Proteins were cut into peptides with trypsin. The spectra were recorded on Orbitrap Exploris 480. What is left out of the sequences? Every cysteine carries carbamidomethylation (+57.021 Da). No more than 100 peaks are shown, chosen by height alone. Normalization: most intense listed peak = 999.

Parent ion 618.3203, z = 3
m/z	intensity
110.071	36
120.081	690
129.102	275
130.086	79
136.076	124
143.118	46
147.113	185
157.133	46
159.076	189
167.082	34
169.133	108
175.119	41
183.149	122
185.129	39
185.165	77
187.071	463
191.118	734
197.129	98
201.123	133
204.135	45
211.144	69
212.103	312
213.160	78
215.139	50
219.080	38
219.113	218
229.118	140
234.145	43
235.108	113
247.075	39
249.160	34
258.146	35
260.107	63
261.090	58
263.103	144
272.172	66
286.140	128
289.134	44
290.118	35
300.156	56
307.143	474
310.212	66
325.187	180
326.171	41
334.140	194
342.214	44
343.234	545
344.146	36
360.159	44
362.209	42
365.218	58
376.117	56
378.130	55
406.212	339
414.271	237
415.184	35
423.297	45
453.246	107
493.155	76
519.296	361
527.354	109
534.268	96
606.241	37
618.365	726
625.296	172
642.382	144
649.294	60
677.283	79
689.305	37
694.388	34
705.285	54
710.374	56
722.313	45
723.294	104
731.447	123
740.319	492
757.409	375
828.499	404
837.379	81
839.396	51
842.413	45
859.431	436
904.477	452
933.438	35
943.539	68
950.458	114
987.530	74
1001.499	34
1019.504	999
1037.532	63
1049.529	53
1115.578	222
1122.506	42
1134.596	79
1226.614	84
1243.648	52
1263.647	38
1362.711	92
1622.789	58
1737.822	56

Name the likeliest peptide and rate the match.
1. DAVPNLQGDDPIVIVCK (confidence 99%)

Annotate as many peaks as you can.
129.102 -> y1-H2O; 130.086 -> y1-NH3; 147.113 -> y1; 159.076 -> a2; 187.071 -> b2; 258.146 -> a3; 286.140 -> b3; 289.134 -> y2-H2O; 290.118 -> y2-NH3; 307.143 -> y2; 310.212 -> internal PIV; 325.187 -> internal PNL; 326.171 -> internal DPI; 406.212 -> y3; 423.297 -> internal PIVI; 453.246 -> internal PNLQ; 519.296 -> y4; 625.296 -> internal PNLQGD; 731.447 -> y6; 828.499 -> y7; 1115.578 -> y10; 1122.506 -> b11; 1226.614 -> y11-NH3
Likely also present: LDMEVEFKPIDWNSK, charge 3, m/z 617.64; its peaks: 229.118 -> b2; 234.145 -> y2; 360.159 -> b3; 534.268 -> y4; 649.294 -> y5; 859.431 -> y7; 987.530 -> y8; 1134.596 -> y9; 1362.711 -> y11; 1622.789 -> y13; 1737.822 -> y14